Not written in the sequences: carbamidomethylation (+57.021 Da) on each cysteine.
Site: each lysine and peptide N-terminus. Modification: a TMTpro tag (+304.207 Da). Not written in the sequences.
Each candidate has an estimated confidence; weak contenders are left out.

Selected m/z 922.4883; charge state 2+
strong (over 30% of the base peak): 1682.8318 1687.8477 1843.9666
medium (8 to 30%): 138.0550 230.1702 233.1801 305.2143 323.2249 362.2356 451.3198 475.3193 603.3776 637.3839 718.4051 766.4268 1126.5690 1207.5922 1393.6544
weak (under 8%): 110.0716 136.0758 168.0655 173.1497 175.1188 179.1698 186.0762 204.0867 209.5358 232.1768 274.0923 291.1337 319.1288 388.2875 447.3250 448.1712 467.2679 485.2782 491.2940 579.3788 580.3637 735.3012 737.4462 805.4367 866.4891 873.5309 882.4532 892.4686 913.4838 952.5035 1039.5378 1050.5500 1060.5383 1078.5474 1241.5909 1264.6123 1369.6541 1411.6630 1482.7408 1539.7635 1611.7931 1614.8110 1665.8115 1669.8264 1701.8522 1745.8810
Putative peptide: GIQN[Deamidated]SSWEGEK (prob. 0.99)
Mods: deamidation on N4; Formula: C68[13C]14H128N16[15N]4O27; Share of listed intensity explained: 55%; Backbone bonds with an ion: 10 of 10; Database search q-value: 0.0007; From protein: Xin actin-binding repeat-containing protein 1-like (LOC103065898, A0A9F5MTW9); Residues: 2258-2268; Organism: Python bivittatus; Neutral mass: 1842.962 Da; Stretches of unproven order: none
Assigned peaks: 451.3198 y1+, 580.3637 y2+, 637.3839 y3+, 766.4268 y4+, 952.5035 y5+, 1039.5378 y6+, 1126.5690 y7+, 1241.5909 y8+, 1369.6541 y9+, 1482.7408 y10+, 362.2356 b1+, 475.3193 b2+, 603.3776 b3+, 718.4051 b4+, 805.4367 b5+, 892.4686 b6+, 1078.5474 b7+, 1207.5922 b8+, 1264.6123 b9+, 1393.6544 b10+, 1060.5383 b7-H2O+, 447.3250 a2+, 1050.5500 a7+, 913.4838 prec-H2O++, 1843.9666 prec+, 305.2143 whole tag

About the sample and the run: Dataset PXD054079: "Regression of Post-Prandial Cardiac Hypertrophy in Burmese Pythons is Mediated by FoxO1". organism=Python bivittatus. Sample conditions: material: heart ventricle tissue; mixed: pooled feeding timepoints (TMT multiplex). Proteins were subjected to digestion with trypsin. Instrument | Q Exactive HF-X. The peak lists were processed by MaxQuant, which moves fragments of known charge to their 1+ m/z.